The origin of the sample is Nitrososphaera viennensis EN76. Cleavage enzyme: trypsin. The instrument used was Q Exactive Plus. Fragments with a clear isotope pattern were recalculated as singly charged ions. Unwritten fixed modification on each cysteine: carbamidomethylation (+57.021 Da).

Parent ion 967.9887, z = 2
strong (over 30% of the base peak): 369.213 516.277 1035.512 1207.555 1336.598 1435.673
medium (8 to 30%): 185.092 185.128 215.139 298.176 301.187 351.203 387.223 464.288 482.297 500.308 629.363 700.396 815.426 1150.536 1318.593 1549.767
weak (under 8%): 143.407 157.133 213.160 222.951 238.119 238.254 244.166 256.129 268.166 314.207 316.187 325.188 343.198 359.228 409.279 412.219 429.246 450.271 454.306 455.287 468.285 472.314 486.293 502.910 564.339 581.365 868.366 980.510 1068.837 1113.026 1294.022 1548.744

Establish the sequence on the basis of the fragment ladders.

A precursor at m/z 967.9887 with charge 2+ means a neutral mass of 1933.963 Da.

y series read C-terminus first; origin at water plus a proton (19.018):
y2 244.166: +225.148 = a gap, perhaps K + P
y3 301.187: +57.021 = G
y4 429.246: +128.059 = Q
y5 516.277: +87.031 = S
y6 629.363: +113.086 = L/I
y7 700.396: +71.033 = A
y8 815.426: +115.030 = D
y10 1035.512: +220.086 = a gap, perhaps G + Y
y11 1150.536: +115.024 = D
y12 1207.555: +57.019 = G
y13 1336.598: +129.043 = E
y14 1435.673: +99.075 = V
y15 1548.744: +113.071 = L/I
Beyond the last y ion, up to the whole peptide (MH+): 386.23 = a gap that this step does not resolve

With a proton (1.007) as the starting point, the b ladder from the N-terminus reads:
b2 185.128: +184.121 = a gap, perhaps A + L/I
b4 387.223: +202.095 = a gap, perhaps A + M, or T + T
b5 500.308: +113.085 = L/I

That gives [gap 184.121][gap 202.095]LVEGD[gap 220.086]DALSQG[gap 225.148]; these steps do not settle the rest. I and L are not distinguished.

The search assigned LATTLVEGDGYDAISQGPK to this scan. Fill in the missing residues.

184.121: LA, 184.121 by calculation
202.095: TT, 202.095 by calculation
220.086: GY, 220.085 by calculation
225.148: PK, 225.148 by calculation
Its calculated mass is 1933.963 Da, and the precursor gives 1933.963.

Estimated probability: 99%
Annotation:
244.166 y2
301.187 y3
429.246 y4
516.277 y5
629.363 y6
700.396 y7
815.426 y8
1035.512 y10
1150.536 y11
1207.555 y12
1336.598 y13
1435.673 y14
1548.744 y15
185.128 b2
387.223 b4
500.308 b5
412.219 y4-17
1318.593 y13-18
268.166 b3-18
369.213 b4-18
482.297 b5-18
581.365 b6-18
157.133 a2
359.228 a4
472.314 a5
213.160 int. LV
215.139 int. TL
298.176 int. TTL-18
314.207 int. TLV
316.187 int. TTL